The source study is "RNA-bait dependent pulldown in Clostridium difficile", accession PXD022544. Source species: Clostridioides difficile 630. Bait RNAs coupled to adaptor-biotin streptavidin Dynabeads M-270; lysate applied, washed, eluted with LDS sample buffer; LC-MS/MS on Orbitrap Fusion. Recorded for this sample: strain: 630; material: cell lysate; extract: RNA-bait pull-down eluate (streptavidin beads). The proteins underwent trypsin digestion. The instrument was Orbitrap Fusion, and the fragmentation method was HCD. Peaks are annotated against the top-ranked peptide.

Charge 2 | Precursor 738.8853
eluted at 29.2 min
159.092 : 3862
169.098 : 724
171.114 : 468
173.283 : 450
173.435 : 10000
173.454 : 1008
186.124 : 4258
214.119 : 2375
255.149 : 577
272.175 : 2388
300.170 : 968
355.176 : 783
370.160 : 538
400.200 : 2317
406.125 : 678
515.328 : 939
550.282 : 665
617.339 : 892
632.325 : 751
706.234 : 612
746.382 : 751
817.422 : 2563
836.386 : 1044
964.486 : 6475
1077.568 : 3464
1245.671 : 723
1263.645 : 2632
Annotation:
y5 617.34
y6 +E 746.38
y7 +A 817.42
y8 +F 964.49
y9 +I 1077.57
y10 +W 1263.65
y10 2+ 632.33
b2 +NV 214.12
b3 +W 400.20
a2 186.12
WI-CO internal 272.18
WI internal 300.17
imm. W 159.09
Hits:
1. NVWIFAEQREGK - 99%
PTMs: none
Precursor error: +2.7 ppm
Matched intensity: 64%
Protein match: Alpha-subunit of electron transfer flavoprotein (etfA1, Q188I8)
Species: Clostridioides difficile